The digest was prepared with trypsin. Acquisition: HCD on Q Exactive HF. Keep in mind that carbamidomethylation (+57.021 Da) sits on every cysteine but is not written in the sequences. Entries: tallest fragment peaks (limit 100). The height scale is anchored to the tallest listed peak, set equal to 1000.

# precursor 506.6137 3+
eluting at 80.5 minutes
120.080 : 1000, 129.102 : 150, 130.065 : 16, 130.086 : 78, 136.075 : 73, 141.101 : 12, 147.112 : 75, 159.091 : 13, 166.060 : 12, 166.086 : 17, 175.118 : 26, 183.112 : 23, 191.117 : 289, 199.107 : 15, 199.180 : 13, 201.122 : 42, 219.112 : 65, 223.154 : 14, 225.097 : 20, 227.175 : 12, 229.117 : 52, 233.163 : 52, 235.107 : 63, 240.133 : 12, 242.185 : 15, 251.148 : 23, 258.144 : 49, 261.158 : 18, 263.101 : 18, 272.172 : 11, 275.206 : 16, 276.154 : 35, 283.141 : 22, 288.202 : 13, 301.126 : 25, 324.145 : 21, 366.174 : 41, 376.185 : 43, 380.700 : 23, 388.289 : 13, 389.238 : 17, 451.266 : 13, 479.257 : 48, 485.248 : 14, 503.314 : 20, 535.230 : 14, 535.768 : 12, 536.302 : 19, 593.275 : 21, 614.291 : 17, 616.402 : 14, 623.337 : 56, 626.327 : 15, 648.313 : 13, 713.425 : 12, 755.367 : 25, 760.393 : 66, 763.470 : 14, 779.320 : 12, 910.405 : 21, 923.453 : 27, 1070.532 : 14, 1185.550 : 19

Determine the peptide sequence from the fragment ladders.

The precursor is at m/z 506.6137, its charge is 3+, and its neutral mass is 1516.819 Da.

y ions: C-terminus first, starting mass water plus a proton (19.018):
y1 147.112: +128.094 = K
y2 275.206: +128.094 = K
y3 388.289: +113.083 = L/I
y4 503.314: +115.025 = D
y5 616.402: +113.088 = L/I
y6 763.470: +147.068 = F
From the last y ion to the whole peptide (MH+): 754.36 = a stretch that the mass alone does not identify

We read the b series from the N-terminus, starting from a proton (1.007):
b2 251.148: +250.141 = a gap that fits H + L/I (order open)
b3 366.174: +115.026 = D
b4 479.257: +113.083 = L/I
b5 626.327: +147.070 = F
b6 755.367: +129.040 = E

Putting the steps together: [250.141 Da]DLFEFLDLKK. This is not a full sequence. L is written for L/I.

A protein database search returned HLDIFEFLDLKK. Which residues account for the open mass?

250.141 Da is HL, whose residues add up to 250.143.
Calculated mass 1516.829 Da; observed 1516.819 Da.

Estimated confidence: 0.99
Fragment annotation: {"imm F": 120.080, "y1-H2O": 129.102, "y1-NH3": 130.086, "y1": 147.112, "internal LD-CO": 201.122, "a2": 223.154, "internal LD": 229.117, "internal IF-CO": 233.163, "b4++": 240.133, "internal LK": 242.185, "b2": 251.148, "internal IF": 261.158, "y2": 275.206, "b3": 366.174, "internal DIF": 376.185, "y3": 388.289, "a4": 451.266, "b4": 479.257, "y4": 503.314, "y5": 616.402, "b5": 626.327, "b6": 755.367, "y6": 763.470}